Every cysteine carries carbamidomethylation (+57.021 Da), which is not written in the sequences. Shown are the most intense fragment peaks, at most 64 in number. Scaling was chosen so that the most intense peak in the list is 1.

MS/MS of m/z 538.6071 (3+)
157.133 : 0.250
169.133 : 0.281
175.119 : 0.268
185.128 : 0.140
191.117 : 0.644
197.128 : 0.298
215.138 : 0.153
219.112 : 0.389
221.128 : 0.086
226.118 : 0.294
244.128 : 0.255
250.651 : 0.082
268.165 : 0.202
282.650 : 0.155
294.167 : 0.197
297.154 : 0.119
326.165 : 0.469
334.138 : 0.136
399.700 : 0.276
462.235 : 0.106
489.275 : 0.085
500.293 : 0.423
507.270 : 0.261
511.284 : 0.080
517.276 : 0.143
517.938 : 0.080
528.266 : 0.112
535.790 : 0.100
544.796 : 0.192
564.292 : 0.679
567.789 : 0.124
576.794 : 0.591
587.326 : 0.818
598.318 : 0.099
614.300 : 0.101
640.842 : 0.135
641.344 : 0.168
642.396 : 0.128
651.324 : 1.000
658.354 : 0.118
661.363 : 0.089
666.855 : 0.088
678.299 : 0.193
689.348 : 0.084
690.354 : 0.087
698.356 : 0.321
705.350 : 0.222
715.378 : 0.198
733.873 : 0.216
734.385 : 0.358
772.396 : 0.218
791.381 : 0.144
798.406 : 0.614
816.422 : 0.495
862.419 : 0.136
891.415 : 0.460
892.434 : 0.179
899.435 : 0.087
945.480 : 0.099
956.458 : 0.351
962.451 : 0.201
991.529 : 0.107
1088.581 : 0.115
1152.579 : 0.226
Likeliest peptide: FADKPVGTFSGGM(+15.99)KR 99%
Mods: oxidation on M13; Chemical formula: C71H112N20O21S; Theoretical neutral mass: 1612.8032 Da; Bonds covered: 12 of 14; Protein's organism: Flavobacterium johnsoniae; Precursor neutral mass: 1612.799 Da; Stretches of unproven order: G12-K14
Peak assignments: 169.133 int PV-28, 175.119 y1, 191.117 a2, 197.128 int PV, 219.112 b2, 244.128 int DK, 250.651 y5-64(2+), 282.650 y5(2+), 294.167 y6-64(2+), 326.165 y6(2+), 334.138 b3, 399.700 y7(2+), 462.235 b4, 500.293 y5-64, 507.270 y4, 517.276 precursor-64(3+), 528.266 y10(2+), 544.796 y11-64(2+), 564.292 y5, 567.789 y11-18(2+), 576.794 y11(2+), 587.326 y6-64, 640.842 y12(2+), 641.344 y12(2+) M+1, 651.324 y6, 658.354 b6, 689.348 y13-18(2+), 698.356 y13(2+), 715.378 b7, 733.873 y14(2+), 816.422 b8, 899.435 y8, 945.480 b9-18, 956.458 y9, 991.529 y10-64, 1088.581 y11-64, 1152.579 y11

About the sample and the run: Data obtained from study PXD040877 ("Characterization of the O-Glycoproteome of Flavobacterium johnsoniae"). The origin of the sample is Flavobacterium johnsoniae UW101. The enzyme used for digestion was trypsin. Which instrument? Orbitrap Fusion Lumos.